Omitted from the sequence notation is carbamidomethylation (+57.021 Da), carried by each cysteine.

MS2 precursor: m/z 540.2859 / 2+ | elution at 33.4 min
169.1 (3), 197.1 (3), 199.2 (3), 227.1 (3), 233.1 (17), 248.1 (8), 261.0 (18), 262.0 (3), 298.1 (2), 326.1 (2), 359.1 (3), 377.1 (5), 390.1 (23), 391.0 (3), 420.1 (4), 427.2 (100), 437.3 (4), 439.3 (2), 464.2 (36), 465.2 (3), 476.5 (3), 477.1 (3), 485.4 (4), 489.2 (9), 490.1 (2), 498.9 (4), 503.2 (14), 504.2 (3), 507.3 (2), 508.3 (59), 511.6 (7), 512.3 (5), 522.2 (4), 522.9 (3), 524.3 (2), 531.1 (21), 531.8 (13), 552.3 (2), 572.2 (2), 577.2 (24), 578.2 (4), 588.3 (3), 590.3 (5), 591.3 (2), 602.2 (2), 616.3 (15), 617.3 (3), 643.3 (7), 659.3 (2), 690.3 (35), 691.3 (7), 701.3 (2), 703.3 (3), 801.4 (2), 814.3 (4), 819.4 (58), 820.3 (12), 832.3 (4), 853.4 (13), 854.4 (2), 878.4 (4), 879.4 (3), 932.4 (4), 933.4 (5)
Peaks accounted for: y(2) +TK (248.1), y(3) +E (377.1), y(7) (853.4), b(2) +(+42.01)-AL (227.1), b(3) +A (298.1), b(5) +EY (590.3), b(6) +L (703.3), b(7) +E (832.3), b(8) +T (933.4), y(3)-18 (359.1), b(5)-18 (572.2), b(7)-18 (814.3), a(2) (199.2), b(4) or y(7)^2+ (427.2), parent-18^2+ (531.1), b(5) 13C (591.3), y(7) 13C (854.4)
First choice: (+42.01)-ALAEYLETK
P(correct): 0.90
PTMs: acetylation on the N-terminus
Chemical formula: C49H78N10O17
Precursor mass error: +2.4 ppm
Matched intensity: 29%
Neutral mass: 1078.557 Da
Stretches of unproven order: A1-L2, E4-Y5

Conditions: Conditions of this sample: run type: standard; material: synthetic tryptic peptide pool. Mass spectrometer Orbitrap Fusion ETD, fragmentation CID. Fragment tolerance: 0.5 m/z. The peptides are synthetic standards.